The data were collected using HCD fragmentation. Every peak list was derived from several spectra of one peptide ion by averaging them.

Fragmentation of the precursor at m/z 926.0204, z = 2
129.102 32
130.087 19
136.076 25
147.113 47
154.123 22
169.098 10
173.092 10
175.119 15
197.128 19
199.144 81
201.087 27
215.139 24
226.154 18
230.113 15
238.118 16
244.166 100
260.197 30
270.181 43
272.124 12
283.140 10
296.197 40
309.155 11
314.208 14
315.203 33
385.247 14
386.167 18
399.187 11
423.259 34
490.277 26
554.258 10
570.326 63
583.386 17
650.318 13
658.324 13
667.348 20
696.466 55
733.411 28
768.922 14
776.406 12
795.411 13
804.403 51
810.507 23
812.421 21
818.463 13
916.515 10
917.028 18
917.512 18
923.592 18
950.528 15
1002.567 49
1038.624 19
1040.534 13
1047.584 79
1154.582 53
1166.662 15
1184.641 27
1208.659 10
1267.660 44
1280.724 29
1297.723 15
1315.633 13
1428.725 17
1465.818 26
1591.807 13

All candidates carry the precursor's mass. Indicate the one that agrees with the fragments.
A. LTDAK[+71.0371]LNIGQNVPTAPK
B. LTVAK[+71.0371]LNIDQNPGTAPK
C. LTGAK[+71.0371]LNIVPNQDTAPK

LTVAK[+71.0371]LNIDQNPGTAPK, choice B. Matched b and y ions: 5 for A, 12 for B and 5 for C.

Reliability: 0.99
Matched peaks: y2+ = 244.166, y6+ = 570.326, y11+ = 1154.582, y1+ = 147.113, y12+ = 1267.660, b3-H2O+ = 296.197, y3+ = 315.203, y1-H2O+ = 129.102, b2+ = 215.139, y8+ = 812.421, b2-H2O+ = 197.128, y1-NH3+ = 130.087, precursor-NH3++ = 917.512, y2-H2O+ = 226.154, internal GTA = 230.113, b3+ = 314.208, b14++ = 768.922, b4+ = 385.247, y10+ = 1040.534